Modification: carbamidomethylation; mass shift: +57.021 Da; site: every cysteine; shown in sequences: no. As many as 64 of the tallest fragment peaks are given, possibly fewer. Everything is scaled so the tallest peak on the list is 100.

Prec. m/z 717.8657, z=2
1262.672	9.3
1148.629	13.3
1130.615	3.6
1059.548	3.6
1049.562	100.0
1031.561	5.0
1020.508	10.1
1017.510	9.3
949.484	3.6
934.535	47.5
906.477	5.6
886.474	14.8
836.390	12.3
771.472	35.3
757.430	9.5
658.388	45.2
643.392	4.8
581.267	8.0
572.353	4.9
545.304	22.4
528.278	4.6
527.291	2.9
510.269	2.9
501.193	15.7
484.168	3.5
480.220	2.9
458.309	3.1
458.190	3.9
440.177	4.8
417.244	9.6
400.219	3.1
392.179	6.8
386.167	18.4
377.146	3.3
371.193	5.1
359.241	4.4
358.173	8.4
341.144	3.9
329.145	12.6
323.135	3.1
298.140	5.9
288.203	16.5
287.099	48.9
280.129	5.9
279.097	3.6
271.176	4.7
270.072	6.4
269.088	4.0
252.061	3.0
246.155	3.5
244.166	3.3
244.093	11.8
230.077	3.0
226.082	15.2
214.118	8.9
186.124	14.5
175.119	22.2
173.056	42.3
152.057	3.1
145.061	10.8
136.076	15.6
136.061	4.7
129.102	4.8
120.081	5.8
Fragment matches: 1049.562 -> y8; 287.099 -> b2; 934.535 -> y7; 658.388 -> y5; 173.056 -> b1; 771.472 -> y6; 545.304 -> y4; 175.119 -> y1; 386.167 -> b3; 288.203 -> y2; 501.193 -> b4; 136.076 -> Imm-Y; 186.124 -> internal NV-CO; 1148.629 -> y9; 329.145 -> internal NVD; 145.061 -> a1; 417.244 -> y3; 1262.672 -> y10; 214.118 -> internal NV; 358.173 -> a3; 392.179 -> internal DYI; 270.072 -> b2-NH3; 371.193 -> internal IQE; 271.176 -> y2-NH3; 528.278 -> y4-NH3; 269.088 -> b2-H2O; 1130.615 -> y9-H2O; 279.097 -> internal DY; 484.168 -> b4-NH3; 400.219 -> y3-NH3; 527.291 -> y4-H2O
Best candidate: (carb)-ENVDYIIQELR (firm, 99%)
Mods: carbamylation on the N-terminus | Chemical formula: C62H99N17O22 | Theoretical neutral mass: 1433.7151 Da | Error: +1.2 ppm | Matched intensity: 74% | Neutral mass: 1433.717 Da

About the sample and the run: The sample was prepared from Homo sapiens. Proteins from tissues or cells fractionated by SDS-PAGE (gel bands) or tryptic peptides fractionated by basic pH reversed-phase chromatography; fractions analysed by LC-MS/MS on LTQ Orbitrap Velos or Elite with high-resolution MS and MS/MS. Recorded for this sample: clinical group: histologically normal; time: adult; material: monocytes; extract: basic reversed-phase peptide fractionation; method: basic reversed-phase fractionation, LTQ Orbitrap Elite; fraction: 17. Digestion protease: trypsin. The spectra were recorded with HCD fragmentation.